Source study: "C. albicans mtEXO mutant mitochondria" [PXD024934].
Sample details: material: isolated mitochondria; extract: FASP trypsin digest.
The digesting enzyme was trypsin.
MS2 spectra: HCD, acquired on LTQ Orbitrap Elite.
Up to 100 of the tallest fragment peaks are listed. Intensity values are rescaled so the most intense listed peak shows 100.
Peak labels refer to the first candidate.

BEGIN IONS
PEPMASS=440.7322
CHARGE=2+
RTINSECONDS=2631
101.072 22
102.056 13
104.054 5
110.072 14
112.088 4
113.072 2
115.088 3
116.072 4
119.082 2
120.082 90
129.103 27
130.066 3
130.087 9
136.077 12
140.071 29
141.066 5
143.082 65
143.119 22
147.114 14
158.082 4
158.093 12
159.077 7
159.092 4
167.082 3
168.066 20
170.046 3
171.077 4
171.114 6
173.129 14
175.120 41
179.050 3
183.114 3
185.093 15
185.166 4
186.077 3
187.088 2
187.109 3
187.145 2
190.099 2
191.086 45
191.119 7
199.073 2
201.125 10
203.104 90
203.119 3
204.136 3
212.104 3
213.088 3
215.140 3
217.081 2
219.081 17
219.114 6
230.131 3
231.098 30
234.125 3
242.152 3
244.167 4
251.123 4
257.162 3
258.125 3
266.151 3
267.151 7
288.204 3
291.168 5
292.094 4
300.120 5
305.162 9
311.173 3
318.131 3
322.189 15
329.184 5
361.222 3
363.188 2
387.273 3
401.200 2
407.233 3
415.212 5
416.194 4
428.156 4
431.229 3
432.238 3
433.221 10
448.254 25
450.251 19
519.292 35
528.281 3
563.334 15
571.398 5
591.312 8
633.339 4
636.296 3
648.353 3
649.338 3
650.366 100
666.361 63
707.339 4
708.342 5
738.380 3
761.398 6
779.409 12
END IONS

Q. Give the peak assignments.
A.
175.120	y1+
322.189	y2+
450.251	y3+
563.334	y4+
650.366	y5+
779.409	y6+
231.098	b2+
318.131	b3+
158.093	y1-NH3+
305.162	y2-NH3+
432.238	y3-H2O+
433.221	y3-NH3+
633.339	y5-NH3+
761.398	y6-H2O+
213.088	b2-H2O+
300.120	b3-H2O+
203.104	a2+
311.173	int(SLQ-H2O)
329.184	int(SLQ)
101.072	Imm-Q
102.056	Imm-E
112.088	Imm-R-NH3
120.082	Imm-F

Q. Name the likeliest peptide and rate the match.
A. TESLQFR (99%)

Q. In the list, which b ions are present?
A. b2 and b3.

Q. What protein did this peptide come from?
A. Translation initiation factor RLI1 (RLI1, Q5AI20), residues 346 to 352.